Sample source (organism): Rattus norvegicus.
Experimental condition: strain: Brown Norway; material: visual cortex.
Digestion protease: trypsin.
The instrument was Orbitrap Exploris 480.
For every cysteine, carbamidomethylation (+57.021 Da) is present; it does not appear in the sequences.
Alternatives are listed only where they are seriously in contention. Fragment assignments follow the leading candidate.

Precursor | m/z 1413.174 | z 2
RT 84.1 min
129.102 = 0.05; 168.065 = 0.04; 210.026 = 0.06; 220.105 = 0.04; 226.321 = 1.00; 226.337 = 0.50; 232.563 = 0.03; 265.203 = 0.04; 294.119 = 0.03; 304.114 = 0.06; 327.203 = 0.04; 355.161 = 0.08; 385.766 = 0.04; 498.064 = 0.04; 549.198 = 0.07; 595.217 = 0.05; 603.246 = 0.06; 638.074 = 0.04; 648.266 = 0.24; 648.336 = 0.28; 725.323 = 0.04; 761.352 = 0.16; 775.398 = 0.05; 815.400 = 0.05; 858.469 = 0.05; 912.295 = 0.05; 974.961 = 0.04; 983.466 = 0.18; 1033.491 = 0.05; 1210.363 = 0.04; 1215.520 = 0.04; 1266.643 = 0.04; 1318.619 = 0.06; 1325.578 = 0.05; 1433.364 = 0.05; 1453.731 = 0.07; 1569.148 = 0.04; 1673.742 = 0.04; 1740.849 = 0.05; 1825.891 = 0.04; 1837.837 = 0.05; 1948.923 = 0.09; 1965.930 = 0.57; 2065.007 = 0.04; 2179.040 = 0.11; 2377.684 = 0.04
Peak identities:
129.102	y_1-H2O
304.114	b_3
327.203	int NVL
355.161	int PEQ
549.198	b_5
648.266	b_6
648.336	y_5
761.352	b_7
858.469	y_7
974.961	y_16-NH3 2+
983.466	y_16 2+
1453.731	y_11
1673.742	b_15-H2O
1948.923	y_16-NH3
1965.930	y_16
2065.007	y_17
Sequence: SSEMNVLVPQGDDYREFPIPEQFK
Estimated probability: 90%
Chemical formula: C126H189N31O41S | Explained intensity: 42% | Backbone bonds with an ion: 8 of 23 | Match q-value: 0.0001 | Protein: Adenylyl cyclase-associated protein 2 (Cap2, P52481) | Organism: Rattus norvegicus | Neutral mass: 2824.333 Da | Order not shown by the fragments: S1-E3, M4-N5, P9-D13, Y14-F17, P18-I19, P20-K24